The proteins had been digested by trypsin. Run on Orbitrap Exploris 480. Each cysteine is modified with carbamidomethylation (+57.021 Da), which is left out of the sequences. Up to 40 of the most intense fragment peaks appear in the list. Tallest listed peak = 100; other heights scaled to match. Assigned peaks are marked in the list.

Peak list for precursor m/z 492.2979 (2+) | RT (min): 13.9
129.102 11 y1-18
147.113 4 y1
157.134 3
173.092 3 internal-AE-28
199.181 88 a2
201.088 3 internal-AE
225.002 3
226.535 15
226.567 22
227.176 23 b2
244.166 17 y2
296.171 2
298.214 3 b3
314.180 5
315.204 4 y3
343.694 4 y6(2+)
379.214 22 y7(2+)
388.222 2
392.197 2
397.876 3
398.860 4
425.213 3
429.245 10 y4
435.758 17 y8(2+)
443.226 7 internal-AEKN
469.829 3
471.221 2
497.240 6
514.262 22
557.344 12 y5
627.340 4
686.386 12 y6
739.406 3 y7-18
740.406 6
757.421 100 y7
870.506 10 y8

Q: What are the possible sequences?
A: LIAEKNAPK
Assignment confidence: 0.99

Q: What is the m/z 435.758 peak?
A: The signal at m/z 435.758 corresponds to y8(2+), namely the last 8 residues (IAEKNAPK), charge 2+.

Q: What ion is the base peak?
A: mz=757.421; ion=y7; description=the last 7 residues (AEKNAPK), charge 1+